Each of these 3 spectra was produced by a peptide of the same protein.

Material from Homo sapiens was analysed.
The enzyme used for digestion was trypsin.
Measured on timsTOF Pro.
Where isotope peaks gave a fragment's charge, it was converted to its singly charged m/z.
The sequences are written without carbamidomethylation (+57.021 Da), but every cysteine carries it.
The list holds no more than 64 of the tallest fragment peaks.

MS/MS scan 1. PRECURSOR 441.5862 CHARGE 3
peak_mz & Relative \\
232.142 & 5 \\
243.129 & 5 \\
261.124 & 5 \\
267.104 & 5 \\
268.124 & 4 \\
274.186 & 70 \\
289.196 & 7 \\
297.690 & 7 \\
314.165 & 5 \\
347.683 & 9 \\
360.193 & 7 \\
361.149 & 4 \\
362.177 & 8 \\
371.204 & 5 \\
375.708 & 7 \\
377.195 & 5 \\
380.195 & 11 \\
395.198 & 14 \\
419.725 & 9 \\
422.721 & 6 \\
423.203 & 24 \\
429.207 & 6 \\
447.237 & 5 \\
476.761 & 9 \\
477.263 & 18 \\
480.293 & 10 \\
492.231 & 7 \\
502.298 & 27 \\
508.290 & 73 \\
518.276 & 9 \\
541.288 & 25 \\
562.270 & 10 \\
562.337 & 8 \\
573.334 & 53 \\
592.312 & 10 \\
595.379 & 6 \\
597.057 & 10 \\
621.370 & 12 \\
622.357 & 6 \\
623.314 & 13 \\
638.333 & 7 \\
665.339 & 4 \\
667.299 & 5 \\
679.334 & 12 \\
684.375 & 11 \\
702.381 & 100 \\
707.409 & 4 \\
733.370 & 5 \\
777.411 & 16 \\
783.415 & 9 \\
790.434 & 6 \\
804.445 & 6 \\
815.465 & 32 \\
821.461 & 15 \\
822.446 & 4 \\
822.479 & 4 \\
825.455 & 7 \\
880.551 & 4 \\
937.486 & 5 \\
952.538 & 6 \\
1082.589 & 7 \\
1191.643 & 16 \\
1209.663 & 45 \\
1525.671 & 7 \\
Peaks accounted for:
274.186	y2
502.298	y4
573.334	y5
702.381	y6
815.465	y7
952.538	y8
476.761	y8^2+
541.288	y9^2+
1209.663	y10
508.290	b4
621.370	b5
375.708	b6^2+
821.461	b7
371.204	y3-H2O
684.375	y6-H2O
1191.643	y10-H2O
480.293	a4
380.195	internal-Q[Deamidated]HI
Peptide call: LKQ[Deamidated]HIEAIDVR
Match confidence: very high

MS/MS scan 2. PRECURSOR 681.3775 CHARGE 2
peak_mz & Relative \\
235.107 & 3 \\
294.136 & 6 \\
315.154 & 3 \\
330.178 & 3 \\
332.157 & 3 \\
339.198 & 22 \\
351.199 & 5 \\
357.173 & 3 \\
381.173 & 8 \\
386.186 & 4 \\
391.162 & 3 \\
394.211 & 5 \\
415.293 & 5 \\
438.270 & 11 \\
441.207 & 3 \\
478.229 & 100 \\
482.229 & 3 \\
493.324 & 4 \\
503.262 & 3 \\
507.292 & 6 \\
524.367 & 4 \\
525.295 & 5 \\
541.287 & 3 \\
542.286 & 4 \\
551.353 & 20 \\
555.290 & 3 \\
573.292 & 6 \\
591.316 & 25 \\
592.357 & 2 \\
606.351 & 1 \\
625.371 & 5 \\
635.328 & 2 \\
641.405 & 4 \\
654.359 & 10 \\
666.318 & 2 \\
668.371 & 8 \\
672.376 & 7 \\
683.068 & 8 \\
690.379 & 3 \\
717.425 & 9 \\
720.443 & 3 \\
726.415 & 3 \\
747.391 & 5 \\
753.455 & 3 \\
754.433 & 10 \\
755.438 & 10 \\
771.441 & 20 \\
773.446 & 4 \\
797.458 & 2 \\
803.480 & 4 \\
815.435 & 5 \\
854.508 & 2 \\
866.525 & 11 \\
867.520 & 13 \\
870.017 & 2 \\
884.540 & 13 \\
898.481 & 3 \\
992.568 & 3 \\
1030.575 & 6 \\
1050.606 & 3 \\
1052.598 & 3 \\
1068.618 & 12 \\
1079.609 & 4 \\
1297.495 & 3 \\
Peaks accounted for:
381.173	y3
478.229	y4
591.316	y5
690.379	y6
803.480	y7
235.107	b2
672.376	b7
771.441	b8
884.540	b9
1068.618	b11
573.292	y5-H2O
541.287	b6-H2O
654.359	b7-H2O
866.525	b9-H2O
1050.606	b11-H2O
438.270	internal-PAGIV
551.353	internal-PAGIVI
Peptide call: FSVPAGIVIPSFQ
Match confidence: very high

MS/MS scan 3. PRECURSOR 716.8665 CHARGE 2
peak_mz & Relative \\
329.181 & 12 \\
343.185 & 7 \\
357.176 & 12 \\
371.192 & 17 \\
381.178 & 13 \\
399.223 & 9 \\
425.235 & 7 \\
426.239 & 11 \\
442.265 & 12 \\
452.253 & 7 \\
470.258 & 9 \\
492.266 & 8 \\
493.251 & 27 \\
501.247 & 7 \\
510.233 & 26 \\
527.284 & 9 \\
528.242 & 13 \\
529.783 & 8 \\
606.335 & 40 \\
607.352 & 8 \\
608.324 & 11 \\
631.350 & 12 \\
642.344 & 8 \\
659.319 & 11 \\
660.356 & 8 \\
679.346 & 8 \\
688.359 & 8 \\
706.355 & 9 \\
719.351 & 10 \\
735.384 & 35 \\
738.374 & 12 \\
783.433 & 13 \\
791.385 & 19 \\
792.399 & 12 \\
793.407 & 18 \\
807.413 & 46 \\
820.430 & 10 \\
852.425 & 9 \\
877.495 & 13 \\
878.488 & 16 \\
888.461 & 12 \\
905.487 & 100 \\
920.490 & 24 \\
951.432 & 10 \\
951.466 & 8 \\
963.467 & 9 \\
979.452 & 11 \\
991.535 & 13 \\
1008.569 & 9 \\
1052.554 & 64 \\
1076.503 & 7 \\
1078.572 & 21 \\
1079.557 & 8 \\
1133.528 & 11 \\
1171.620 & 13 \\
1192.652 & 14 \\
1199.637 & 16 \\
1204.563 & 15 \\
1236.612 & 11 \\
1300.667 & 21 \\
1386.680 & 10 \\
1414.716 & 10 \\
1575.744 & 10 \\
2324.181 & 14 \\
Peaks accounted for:
381.178	y3
528.242	y4
493.251	b4
606.335	b5
735.384	b6
792.399	b7
905.487	b8
1052.554	b9
1199.637	b10
1300.667	b11
510.233	y4-H2O
888.461	b8-NH3
877.495	a8
1171.620	a10
371.192	internal-QLE
Peptide call: NHLQLEGLFFTN
Match confidence: very high

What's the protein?
Apolipoprotein B-100 (APOB, P04114).